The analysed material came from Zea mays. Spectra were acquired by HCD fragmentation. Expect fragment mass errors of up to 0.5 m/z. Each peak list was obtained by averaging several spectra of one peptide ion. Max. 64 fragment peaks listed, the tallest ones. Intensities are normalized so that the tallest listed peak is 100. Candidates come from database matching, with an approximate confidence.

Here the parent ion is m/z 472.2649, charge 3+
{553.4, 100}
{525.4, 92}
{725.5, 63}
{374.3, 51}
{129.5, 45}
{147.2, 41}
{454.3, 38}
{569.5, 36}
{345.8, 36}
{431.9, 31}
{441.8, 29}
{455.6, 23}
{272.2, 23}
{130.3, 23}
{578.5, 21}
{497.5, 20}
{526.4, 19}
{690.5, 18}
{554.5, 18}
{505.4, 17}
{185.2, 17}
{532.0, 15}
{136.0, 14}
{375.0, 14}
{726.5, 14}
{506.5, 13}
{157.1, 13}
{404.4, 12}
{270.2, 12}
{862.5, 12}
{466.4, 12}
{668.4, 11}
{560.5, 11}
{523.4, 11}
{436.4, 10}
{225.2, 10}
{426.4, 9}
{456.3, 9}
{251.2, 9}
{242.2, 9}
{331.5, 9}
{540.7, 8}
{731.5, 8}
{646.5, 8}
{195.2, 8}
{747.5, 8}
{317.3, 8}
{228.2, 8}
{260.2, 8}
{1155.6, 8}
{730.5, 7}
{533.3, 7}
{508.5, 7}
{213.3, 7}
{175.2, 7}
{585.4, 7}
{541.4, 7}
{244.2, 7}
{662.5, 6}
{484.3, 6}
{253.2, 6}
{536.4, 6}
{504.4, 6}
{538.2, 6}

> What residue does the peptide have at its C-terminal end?
Residue: lysine (K).

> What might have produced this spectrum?
RIPSVHGYTSGLK (99%)

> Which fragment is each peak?
147.2,y1
242.2,y2-H2O or a2
260.2,y2
270.2,b2
317.3,y3
345.8,b6^2
374.3,b7^2
404.4,y4
426.4,a4
431.9,y8^2
436.4,b4-H2O
454.3,b4
466.4,precursor-H2O^3
497.5,b9-H2O^2
505.4,y5
536.4,b5-NH3
553.4,b5
554.5,b5 iso1
569.5,b11-H2O^2
578.5,b11^2
668.4,y6
690.5,b6
725.5,y7
726.5,y7 iso1
730.5,b7-NH3
747.5,b7
862.5,y8
1155.6,b11

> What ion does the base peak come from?
m/z 553.4 represents b5, namely the first 5 residues (RIPSV), charge 1+.

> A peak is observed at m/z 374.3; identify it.
The annotation at m/z 374.3 is b7^2, which stands for the first 7 residues (RIPSVHG), charge 2+.